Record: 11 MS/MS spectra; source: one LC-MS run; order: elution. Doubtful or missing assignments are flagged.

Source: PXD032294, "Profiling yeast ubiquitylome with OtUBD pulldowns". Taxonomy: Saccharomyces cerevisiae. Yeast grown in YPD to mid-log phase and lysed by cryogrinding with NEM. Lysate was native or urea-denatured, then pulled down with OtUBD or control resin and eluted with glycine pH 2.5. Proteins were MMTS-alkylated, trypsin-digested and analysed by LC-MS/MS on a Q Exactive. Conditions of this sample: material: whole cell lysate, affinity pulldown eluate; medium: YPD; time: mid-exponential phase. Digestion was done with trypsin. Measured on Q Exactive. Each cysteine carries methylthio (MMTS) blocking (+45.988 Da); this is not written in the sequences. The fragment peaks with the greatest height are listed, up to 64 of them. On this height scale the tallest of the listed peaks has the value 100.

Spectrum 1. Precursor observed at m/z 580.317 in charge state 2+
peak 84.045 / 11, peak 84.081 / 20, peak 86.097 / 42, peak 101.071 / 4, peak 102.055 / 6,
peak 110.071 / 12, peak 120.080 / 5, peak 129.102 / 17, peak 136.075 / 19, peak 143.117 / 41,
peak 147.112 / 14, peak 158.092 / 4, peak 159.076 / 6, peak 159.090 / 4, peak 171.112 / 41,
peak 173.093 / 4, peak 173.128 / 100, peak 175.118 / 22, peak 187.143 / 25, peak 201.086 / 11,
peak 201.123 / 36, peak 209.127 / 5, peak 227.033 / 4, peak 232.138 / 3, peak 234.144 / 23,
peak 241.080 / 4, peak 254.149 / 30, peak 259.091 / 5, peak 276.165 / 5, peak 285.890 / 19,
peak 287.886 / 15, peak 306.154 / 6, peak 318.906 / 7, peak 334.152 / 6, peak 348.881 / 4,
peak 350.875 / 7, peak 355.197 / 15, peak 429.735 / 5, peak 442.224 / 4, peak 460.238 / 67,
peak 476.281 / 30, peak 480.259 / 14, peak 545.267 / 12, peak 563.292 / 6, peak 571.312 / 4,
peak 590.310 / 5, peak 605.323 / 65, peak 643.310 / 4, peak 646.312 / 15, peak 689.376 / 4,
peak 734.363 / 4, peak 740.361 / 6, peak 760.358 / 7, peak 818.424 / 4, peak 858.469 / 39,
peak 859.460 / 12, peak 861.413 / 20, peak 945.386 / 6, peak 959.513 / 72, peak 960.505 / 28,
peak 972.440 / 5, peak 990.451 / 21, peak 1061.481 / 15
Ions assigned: none
Rank 1: unknown
Observed mass: 1158.619 Da

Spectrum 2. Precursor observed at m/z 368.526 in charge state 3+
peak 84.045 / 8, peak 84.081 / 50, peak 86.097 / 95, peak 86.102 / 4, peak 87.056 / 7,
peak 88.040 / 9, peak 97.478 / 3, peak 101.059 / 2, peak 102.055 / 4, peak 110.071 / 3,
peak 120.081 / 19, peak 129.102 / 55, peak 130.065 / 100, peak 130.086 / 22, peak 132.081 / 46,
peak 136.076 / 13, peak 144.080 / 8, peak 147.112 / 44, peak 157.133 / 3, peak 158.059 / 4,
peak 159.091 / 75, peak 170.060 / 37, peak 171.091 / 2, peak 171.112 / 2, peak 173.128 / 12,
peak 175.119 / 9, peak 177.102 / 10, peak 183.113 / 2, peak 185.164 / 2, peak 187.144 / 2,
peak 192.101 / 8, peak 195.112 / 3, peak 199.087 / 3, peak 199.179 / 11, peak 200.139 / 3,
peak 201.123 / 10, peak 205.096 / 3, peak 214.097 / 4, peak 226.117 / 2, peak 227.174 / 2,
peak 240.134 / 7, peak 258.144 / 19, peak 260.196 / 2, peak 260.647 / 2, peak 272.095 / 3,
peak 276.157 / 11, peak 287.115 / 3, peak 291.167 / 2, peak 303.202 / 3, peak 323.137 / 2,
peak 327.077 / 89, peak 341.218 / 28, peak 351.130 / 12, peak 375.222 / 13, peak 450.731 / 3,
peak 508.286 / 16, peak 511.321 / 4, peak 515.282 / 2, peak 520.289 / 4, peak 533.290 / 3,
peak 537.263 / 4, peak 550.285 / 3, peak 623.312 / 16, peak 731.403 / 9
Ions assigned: none
Rank 1: no peptide assigned
Observed mass: 1102.556 Da

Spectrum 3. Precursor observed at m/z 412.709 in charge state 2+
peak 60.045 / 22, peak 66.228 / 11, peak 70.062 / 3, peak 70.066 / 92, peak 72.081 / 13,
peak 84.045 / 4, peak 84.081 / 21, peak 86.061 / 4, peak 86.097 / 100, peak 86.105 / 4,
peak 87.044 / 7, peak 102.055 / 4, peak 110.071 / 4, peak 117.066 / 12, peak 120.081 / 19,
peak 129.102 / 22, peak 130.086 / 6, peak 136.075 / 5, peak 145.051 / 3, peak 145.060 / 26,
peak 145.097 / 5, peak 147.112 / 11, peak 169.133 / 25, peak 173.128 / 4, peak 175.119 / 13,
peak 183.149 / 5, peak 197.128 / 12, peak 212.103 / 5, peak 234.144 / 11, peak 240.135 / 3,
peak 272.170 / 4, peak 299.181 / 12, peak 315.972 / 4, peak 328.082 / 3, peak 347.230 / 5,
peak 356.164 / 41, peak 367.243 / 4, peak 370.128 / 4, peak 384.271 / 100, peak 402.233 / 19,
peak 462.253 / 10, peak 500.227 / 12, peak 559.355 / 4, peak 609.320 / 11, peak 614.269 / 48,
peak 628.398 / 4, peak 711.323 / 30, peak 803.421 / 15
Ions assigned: 147.11 = y1, 234.14 = y2, 347.23 = y3, 462.25 = y4, 609.32 = y5, 145.06 = b2, 129.10 = y1-H2O, 130.09 = y1-NH3, 60.05 = a1, 117.07 = a2, 84.08 = immonium K-NH3, 86.10 = immonium L/I, 120.08 = immonium F
Rank 1: SGAFDLSK
P(correct): 90%
Molecular formula: C36H57N9O13; Bond coverage: 6 of 7; Observed mass: 823.403 Da; Stretches of unproven order: S1-G2

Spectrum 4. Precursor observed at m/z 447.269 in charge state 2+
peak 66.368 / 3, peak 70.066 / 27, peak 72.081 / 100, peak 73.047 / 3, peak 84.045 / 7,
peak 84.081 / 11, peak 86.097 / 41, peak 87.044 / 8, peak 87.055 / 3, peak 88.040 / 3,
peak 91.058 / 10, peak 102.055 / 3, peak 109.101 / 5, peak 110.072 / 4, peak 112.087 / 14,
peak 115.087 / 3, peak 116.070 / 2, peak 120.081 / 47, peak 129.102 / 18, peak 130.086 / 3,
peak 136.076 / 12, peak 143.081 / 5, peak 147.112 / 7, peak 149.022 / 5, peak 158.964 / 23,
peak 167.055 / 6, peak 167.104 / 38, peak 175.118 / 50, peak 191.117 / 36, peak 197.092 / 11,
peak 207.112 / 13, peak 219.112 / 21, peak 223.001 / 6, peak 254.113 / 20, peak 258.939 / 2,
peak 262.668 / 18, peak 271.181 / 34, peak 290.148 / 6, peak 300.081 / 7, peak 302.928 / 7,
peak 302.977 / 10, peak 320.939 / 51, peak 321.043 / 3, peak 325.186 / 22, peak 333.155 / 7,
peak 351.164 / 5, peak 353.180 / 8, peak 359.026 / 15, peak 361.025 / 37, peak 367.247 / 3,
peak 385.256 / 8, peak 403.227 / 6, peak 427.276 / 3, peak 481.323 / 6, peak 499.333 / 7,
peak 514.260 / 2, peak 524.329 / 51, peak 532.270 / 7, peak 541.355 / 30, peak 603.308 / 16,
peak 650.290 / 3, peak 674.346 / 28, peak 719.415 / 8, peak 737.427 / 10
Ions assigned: none
Rank 1: unknown
Observed mass: 892.523 Da
Some peaks fit a peptide that may have been co-isolated: AFAAEIDR, charge 2, m/z 446.73; its peaks: 175.12 = y1, 219.11 = b2, 290.15 = b3, 403.23 = y3, 532.27 = y4, 603.31 = y5, 674.35 = y6

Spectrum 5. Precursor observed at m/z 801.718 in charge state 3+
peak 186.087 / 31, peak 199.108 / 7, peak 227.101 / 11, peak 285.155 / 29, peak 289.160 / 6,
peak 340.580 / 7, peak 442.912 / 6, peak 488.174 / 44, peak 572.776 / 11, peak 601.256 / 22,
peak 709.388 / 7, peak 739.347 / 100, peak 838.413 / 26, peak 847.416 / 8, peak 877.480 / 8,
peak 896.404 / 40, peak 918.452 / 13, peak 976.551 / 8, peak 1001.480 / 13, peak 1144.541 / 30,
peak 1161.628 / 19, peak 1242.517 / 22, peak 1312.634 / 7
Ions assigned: none
Rank 1: unassigned
Observed mass: 2402.132 Da

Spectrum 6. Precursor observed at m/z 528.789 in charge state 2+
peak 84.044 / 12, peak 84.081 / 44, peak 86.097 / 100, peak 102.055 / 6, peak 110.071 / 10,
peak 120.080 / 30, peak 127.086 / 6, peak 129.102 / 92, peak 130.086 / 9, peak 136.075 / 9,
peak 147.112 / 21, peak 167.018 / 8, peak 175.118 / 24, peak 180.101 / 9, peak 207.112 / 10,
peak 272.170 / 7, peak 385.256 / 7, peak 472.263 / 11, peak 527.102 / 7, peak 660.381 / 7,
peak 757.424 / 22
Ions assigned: none
Rank 1: no reliable match
Observed mass: 1055.563 Da

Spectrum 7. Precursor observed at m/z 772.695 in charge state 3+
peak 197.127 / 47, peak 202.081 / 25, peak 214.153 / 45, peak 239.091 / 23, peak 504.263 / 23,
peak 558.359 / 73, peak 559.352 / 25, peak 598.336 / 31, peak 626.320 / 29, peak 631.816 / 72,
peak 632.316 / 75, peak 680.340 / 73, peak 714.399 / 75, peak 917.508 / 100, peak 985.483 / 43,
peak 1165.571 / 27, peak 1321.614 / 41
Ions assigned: none
Rank 1: no confident match
Observed mass: 2315.063 Da

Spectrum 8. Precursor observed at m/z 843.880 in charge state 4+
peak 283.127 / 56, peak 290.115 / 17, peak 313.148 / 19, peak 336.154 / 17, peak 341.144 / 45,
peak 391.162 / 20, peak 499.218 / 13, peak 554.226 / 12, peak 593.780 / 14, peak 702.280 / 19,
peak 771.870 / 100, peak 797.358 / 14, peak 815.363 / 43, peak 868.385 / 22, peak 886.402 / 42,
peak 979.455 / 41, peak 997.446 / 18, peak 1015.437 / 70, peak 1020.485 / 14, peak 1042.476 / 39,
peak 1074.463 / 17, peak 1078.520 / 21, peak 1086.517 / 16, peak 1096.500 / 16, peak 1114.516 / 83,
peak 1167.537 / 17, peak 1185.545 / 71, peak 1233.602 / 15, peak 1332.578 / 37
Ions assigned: none
Rank 1: unknown
Observed mass: 3371.491 Da

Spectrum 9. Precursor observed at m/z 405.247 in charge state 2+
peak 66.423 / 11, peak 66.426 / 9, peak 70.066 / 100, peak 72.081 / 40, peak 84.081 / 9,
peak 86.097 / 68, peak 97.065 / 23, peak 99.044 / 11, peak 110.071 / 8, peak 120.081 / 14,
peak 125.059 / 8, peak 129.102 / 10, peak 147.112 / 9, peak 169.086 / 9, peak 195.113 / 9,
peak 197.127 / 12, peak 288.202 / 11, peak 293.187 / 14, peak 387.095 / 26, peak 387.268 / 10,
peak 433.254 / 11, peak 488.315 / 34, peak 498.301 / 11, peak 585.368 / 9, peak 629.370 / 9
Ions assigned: 288.20 = y2, 387.27 = y3, 488.32 = y4, 585.37 = y5, 293.19 = y5++, 197.13 = a2, 70.07 = immonium P, 72.08 = immonium V, 86.10 = immonium L/I
Rank 1: [-17.0265]-QLPTVLR
P(correct): 70%
Observed mass: 808.479 Da

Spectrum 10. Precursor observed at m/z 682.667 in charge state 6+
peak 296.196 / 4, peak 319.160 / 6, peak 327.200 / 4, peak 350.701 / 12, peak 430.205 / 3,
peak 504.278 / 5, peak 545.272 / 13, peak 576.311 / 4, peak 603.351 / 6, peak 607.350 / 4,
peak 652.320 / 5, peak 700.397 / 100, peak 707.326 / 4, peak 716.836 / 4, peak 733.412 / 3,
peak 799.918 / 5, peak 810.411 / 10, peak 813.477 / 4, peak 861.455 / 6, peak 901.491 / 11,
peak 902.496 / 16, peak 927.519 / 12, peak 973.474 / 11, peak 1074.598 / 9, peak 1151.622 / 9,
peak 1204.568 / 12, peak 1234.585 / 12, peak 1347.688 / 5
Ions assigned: none
Rank 1: none found
Observed mass: 4089.958 Da

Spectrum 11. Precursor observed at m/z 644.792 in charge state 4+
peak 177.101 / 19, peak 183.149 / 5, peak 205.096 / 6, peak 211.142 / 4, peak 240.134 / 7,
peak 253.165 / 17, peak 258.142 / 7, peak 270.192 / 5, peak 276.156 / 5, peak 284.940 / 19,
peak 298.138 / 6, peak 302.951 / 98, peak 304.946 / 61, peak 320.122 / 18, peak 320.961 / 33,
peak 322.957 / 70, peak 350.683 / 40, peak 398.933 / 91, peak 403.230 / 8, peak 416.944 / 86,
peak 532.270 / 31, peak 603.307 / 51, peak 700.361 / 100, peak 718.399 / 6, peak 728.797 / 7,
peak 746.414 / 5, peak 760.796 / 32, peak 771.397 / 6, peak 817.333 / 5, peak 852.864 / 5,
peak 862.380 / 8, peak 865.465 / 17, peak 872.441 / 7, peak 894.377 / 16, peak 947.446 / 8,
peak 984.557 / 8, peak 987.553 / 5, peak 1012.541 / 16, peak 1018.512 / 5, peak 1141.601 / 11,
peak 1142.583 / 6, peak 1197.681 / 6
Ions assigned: none
Rank 1: not identified
Observed mass: 2575.139 Da